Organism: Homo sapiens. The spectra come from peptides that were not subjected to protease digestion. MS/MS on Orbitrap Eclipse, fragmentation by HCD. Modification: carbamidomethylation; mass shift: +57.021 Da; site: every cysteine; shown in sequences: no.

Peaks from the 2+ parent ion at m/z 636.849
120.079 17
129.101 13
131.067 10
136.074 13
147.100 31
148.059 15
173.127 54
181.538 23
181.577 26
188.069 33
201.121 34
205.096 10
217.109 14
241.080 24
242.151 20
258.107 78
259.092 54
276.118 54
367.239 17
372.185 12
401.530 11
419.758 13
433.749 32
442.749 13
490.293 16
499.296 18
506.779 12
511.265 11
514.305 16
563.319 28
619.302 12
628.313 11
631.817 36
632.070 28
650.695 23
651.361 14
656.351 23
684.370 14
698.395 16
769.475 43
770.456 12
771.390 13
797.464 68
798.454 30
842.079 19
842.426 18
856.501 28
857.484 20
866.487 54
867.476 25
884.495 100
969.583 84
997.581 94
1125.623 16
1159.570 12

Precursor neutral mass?
1271.683 Da, where the mass equals 2 times (m/z − 1.00728).

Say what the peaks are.
120.08 (Imm-F) | 148.06 (y1) | 173.13 (int(SL-CO)) | 201.12 (int(SL)) | 258.11 (y2-H2O) | 259.09 (y2-NH3) | 276.12 (y2) | 367.24 (b3) | 433.75 (b8-H2O 2+) | 442.75 (b8 2+) | 490.29 (b9-H2O 2+) | 499.30 (b9 2+) | 514.31 (b4) | 563.32 (b10 2+) | 698.40 (b6) | 797.46 (b7) | 856.50 (a8) | 866.49 (b8-H2O) | 867.48 (b8-NH3) | 884.50 (b8) | 969.58 (a9) | 997.58 (b9) | 1125.62 (b10)

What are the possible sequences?
LPRFPSVSLQE, probability 0.99

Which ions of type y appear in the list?
y1 and y2.

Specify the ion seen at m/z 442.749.
m/z: 442.749 | Ion: b8 2+ | Description: the first 8 residues (LPRFPSVS), charge 2+